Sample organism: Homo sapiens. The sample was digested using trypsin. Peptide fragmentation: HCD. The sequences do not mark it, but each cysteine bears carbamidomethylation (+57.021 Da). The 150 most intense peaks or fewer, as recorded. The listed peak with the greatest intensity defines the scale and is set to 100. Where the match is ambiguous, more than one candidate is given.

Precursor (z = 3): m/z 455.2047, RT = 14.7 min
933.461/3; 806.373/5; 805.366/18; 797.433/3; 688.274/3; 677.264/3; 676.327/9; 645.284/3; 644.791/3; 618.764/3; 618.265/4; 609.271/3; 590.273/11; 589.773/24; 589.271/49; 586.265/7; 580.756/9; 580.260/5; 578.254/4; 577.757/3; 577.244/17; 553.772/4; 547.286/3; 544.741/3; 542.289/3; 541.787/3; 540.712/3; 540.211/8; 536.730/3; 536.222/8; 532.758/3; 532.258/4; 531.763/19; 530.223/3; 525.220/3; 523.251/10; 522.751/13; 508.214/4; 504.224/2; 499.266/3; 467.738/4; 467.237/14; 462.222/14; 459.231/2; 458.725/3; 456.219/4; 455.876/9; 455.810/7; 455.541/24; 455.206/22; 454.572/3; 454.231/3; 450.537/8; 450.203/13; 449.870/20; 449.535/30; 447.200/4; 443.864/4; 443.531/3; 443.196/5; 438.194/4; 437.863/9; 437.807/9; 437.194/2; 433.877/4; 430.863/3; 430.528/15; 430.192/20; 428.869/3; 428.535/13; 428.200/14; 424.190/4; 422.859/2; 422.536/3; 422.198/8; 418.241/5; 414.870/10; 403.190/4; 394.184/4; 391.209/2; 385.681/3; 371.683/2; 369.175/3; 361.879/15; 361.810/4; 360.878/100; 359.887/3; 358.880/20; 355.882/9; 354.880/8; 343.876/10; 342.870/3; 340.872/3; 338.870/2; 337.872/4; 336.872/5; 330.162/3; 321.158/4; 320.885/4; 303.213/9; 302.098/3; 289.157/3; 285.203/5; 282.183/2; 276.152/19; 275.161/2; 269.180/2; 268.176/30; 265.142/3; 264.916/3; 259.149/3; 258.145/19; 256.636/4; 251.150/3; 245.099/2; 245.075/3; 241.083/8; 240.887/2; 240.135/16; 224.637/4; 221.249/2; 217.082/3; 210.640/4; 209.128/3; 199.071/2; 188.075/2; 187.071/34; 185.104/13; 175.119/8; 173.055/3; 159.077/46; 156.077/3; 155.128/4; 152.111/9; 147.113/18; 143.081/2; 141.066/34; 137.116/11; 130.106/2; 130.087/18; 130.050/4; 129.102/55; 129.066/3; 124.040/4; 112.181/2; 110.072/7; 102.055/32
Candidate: GEDEKEEEDRK
Certainty: firm, 99%
Mods: none | Chemical formula: C53H86N16O26 | Precursor mass error: +1.7 ppm | Bond coverage: 9 of 10 | Protein's organism: Homo sapiens
Explained peaks: 102.055 imm(E); 129.102 y(1)-H2O+; 130.087 y(1)-NH3+; 130.106 y(1)-H2O+ 13C; 147.113 y(1)+; 152.111 y(2)++; 159.077 a(2)+; 187.071 b(2)+; 188.075 b(2)+ 13C; 265.142 y(4)-H2O++; 285.203 y(2)-H2O+; 302.098 b(3)+; 303.213 y(2)+; 394.184 y(6)-H2O++; 403.190 y(6)++; 418.241 y(3)+; 449.535 precursor-NH3+++; 449.870 precursor-NH3+++ 13C; 450.203 precursor-NH3+++ 13C2; 450.537 precursor-NH3+++ 13C3; 455.206 precursor+++; 455.541 precursor+++ 13C; 455.876 precursor+++ 13C2; 458.725 y(7)-NH3++; 459.231 y(7)-NH3++ 13C; 467.237 y(7)++; 467.738 y(7)++ 13C; 522.751 y(8)-H2O++; 523.251 y(8)-H2O++ 13C; 530.223 int. EEDR; 531.763 y(8)++; 547.286 y(4)+; 580.260 y(9)-H2O++; 580.756 y(9)-NH3++; 589.271 y(9)++; 589.773 y(9)++ 13C; 590.273 y(9)++ 13C2; 644.791 y(10)-H2O++; 645.284 y(10)-NH3++; 676.327 y(5)+; 688.274 b(6)+; 805.366 y(6)+; 806.373 y(6)+ 13C; 933.461 y(7)+